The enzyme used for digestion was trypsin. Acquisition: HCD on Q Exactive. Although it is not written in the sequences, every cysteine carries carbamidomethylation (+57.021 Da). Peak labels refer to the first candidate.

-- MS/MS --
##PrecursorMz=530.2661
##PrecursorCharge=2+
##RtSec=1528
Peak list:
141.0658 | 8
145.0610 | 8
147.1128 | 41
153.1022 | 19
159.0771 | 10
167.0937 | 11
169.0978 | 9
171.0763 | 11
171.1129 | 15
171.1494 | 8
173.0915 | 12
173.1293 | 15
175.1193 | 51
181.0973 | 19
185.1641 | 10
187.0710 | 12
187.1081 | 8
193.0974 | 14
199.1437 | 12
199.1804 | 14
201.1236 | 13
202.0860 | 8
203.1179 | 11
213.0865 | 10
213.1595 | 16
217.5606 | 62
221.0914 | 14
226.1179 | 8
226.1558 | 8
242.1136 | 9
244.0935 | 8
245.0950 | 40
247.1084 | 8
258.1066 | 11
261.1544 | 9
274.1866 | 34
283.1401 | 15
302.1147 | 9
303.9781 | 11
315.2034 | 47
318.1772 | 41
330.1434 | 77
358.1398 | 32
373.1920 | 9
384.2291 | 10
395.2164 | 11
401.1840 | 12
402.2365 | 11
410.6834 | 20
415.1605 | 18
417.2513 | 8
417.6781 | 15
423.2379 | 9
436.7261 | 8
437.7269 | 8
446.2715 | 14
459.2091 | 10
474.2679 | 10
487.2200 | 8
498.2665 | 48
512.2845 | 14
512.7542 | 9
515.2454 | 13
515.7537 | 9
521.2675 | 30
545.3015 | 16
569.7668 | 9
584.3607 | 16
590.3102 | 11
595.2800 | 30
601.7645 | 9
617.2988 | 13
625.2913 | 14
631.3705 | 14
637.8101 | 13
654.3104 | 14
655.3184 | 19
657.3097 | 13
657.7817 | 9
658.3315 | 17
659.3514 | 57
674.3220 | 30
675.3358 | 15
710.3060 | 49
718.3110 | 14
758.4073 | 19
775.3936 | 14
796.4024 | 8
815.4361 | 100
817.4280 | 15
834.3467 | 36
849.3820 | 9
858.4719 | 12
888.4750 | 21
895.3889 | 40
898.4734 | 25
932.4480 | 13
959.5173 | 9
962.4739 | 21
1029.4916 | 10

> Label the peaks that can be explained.
| m/z | ion |
|---|---|
| 175.12 | y1 +R |
| 274.19 | y2 +V |
| 474.27 | y4 +AE |
| 545.30 | y5 +A |
| 659.35 | y6 +N |
| 758.41 | y7 +V |
| 815.44 | y8 +G |
| 962.47 | y9 +M(ox) |
| 245.10 | b2 +PM(ox) |
| 302.11 | b3 +G |
| 401.18 | b4 +V |
| 657.31 | b7 +NAA |
| 898.47 | y9-CH4SO |
| 181.10 | b2-CH4SO |
| 373.19 | a4 |
| 498.27 | precursor-CH4SO++ |
| 521.27 | precursor-H2O++ |

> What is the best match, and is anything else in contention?
1) PM(ox)GVNAAEVR [95%]

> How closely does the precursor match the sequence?
The m/z should be 530.2662 in theory, so the error is -0.2 ppm.

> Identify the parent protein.
Trans-1,2-dihydrobenzene-1,2-diol dehydrogenase (DHDH, Q148L6), residues 98 to 107.